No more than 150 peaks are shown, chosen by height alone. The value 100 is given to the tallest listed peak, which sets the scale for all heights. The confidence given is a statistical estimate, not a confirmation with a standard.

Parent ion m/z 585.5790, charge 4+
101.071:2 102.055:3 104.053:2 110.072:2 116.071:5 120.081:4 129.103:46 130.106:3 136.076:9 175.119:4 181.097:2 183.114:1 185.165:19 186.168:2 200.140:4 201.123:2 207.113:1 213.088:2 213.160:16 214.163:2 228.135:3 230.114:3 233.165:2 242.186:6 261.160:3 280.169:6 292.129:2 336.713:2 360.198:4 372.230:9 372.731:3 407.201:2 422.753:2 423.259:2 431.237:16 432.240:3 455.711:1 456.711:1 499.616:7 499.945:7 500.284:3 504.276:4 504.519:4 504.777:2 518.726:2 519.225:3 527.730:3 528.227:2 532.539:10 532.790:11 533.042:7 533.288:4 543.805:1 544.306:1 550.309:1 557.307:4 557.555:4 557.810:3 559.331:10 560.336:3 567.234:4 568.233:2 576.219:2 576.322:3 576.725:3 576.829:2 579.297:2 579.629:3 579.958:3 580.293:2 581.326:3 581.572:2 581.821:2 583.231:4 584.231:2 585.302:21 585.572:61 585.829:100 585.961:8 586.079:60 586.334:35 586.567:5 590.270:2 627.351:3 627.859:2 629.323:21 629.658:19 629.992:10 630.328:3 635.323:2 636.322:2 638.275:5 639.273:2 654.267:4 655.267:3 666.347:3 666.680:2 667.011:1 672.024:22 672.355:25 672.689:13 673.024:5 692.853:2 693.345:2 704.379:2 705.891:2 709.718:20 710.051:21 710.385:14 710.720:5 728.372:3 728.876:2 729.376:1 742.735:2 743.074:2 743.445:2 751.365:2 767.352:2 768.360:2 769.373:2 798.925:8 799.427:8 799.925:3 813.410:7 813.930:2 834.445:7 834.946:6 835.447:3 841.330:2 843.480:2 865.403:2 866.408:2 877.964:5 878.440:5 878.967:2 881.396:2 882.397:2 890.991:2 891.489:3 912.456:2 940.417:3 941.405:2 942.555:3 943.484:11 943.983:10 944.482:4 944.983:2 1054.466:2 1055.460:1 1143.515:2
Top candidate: LVIKMEESRPGAVADALKAANR (very high)
Modified residues: none
Chemical formula: C100H175N31O31S
Theoretical neutral mass: 2338.2791 Da
Precursor mass error: +3.3 ppm
Matched intensity: 45%
Backbone bonds with an ion: 15 of 21
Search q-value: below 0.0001
Neutral mass: 2338.287 Da
Peak labels: 672.355 y19^3+i, 672.024 y19^3, 710.051 y20^3+i, 629.323 y18^3, 709.718 y20^3, 185.165 a2, 629.658 y18^3+i, 213.160 b2, 431.237 y4, 710.385 y20^3+2i, 672.689 y19^3+2i, 943.484 y18^2, 532.790 y20^4+i, 629.992 y18^3+2i, 943.983 y18^2+i, 559.331 y5, 532.539 y20^4, 372.230 y7^2, 798.925 b15^2, 799.427 b15^2+i, 834.445 b16^2, 499.616 y15^3, 533.042 y20^4+2i, 834.946 b16^2+i, 242.186 int IK, 280.169 y5^2, 710.720 y20^3+3i, 673.024 y19^3+3i, 877.964 y17^2, 944.482 y18^2+2i, 557.555 y21^4+i, 175.119 y1, 557.307 y21^4, 200.140 int KA, 533.288 y20^4+3i, 360.198 y3, 630.328 y18^3+3i, 627.351 y13^2, 102.055 imm E, 799.925 b15^2+2i, 372.731 y7^2+i, 560.336 y5+i, 581.326 prec-17^4, 835.447 b16^2+2i, 432.240 y4+i, 891.489 b17^2+i, 557.810 y21^4+2i, 228.135 int GAV, 890.991 b17^2, 581.572 prec-17^4+i, 336.713 y6^2, 743.445 y7, 214.163 b2+i, 186.168 a2+i, 743.074 y21^3+i, 581.821 prec-17^4+2i, 944.983 y18^2+3i, 627.859 y13^2+i, 104.053 imm M, 742.735 y21^3, 705.891 b13^2, 544.306 b9^2+i, 543.805 b9^2, 550.309 y11^2
Apparently also in the isolation window: KMEKELINLATM[+15.9949]C[+57.0215]R, charge 3, m/z 584.97; its peaks: 583.231 y4, 654.267 y5, 767.352 y6, 881.396 y7

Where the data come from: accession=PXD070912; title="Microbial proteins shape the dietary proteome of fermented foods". Sample details: material: tempeh; extract: SDS lysate, S-Trap tryptic peptides. Digest: trypsin. MS instrument: Orbitrap Exploris 480 | fragmentation: HCD.